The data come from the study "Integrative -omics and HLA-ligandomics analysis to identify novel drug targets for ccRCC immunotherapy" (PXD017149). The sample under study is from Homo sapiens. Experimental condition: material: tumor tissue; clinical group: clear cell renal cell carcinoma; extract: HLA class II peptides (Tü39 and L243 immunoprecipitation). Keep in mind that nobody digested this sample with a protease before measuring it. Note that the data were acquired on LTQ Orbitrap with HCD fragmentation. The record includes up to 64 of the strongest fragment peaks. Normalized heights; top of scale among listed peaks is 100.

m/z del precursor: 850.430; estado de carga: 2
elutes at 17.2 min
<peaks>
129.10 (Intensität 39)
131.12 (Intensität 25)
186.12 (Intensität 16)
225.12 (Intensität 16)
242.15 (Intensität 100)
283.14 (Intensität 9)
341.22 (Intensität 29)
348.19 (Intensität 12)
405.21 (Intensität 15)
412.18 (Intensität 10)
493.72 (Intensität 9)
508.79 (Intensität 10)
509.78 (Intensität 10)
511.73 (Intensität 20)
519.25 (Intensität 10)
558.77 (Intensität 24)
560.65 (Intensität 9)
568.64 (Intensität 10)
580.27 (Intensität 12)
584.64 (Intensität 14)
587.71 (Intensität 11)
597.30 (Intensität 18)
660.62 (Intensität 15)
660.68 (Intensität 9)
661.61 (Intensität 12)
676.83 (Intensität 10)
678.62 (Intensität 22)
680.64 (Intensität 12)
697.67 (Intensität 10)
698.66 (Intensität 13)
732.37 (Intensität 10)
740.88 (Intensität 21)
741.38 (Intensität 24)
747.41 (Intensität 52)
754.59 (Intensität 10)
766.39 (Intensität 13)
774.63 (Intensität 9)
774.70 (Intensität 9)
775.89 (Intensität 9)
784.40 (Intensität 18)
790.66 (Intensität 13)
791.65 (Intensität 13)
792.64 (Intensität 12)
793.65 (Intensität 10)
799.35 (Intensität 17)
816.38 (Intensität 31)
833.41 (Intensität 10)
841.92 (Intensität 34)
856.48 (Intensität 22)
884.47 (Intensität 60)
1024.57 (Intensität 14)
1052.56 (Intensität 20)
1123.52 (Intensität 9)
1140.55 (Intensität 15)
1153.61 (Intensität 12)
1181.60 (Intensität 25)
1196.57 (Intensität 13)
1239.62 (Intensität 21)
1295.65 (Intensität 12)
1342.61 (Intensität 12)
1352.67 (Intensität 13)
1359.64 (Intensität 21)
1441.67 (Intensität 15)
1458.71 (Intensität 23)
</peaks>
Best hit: IQVYSRHPAENGKSN
Confidence in the match: secure
Next best: none found
Modifications: none; Molecular formula: C72H114N24O24; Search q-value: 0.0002; Species: Homo sapiens; Residues whose order the peaks leave open: I1-Q2, S5-R6, P8-A9
Interpreted peaks:
ion	m/z
int(GK)	186.12
b2-NH3	225.12
b2	242.15
b3	341.22
y3	348.19
y4	405.21
int(PAEN)	412.18
y5	519.25
int(PAENGK)	597.30
b12^2+	676.83
b13-NH3^2+	732.37
b13^2+	740.88
b13^2+ 13C	741.38
b6	747.41
b14-NH3^2+	775.89
b14^2+	784.40
y8-NH3	799.35
y8	816.38
precursor-NH3^2+	841.92
a7	856.48
b7	884.47
a9	1024.57
b9	1052.56
a10	1153.61
b10	1181.60
y11	1196.57
b11	1295.65
y12-NH3	1342.61
b12	1352.67
y12	1359.64
y13-NH3	1441.67
y13	1458.71